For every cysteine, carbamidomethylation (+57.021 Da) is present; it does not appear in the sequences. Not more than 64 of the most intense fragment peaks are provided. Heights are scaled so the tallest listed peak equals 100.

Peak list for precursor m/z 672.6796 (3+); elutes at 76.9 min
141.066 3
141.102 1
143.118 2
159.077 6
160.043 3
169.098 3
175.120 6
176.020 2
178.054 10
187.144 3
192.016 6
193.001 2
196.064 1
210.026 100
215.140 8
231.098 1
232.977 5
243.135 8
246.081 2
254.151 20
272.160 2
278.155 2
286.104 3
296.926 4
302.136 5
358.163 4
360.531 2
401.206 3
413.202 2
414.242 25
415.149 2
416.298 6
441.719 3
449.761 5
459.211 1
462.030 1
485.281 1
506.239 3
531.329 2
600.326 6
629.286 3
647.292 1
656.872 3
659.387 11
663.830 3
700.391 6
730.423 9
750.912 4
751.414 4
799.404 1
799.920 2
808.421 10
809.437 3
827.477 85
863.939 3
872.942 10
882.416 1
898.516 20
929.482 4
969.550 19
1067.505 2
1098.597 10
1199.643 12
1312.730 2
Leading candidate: GTLEDTSLTEAAPAGADIKR (secure)
Precursor mass error: -0.1 ppm
Share of listed intensity explained: 65%
Backbone bonds with an ion: 15 of 19
What each peak is:
- 141.066: b2-H2O
- 141.102: int(AP-CO)
- 159.077: b2
- 169.098: int(AP)
- 175.120: y1
- 187.144: int(TL-CO)
- 215.140: int(TL)
- 231.098: int(TE)
- 243.135: int(LE)
- 254.151: b3-H2O
- 272.160: b3
- 302.136: int(TEA)
- 358.163: int(LED)
- 401.206: b4
- 414.242: y8^2+
- 416.298: y3
- 449.761: y9^2+
- 459.211: int(TLED)
- 485.281: y10^2+
- 531.329: y4
- 600.326: y12^2+
- 656.872: y13^2+
- 659.387: y6
- 730.423: y7
- 750.912: y15^2+
- 751.414: y15^2+ isotope
- 808.421: y16^2+
- 827.477: y8
- 863.939: y17-H2O^2+
- 872.942: y17^2+
- 898.516: y9
- 929.482: y18^2+
- 969.550: y10
- 1098.597: y11
- 1199.643: y12
- 1312.730: y13

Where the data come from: Proteins were digested with trypsin. For these measurements the instrument was Q Exactive.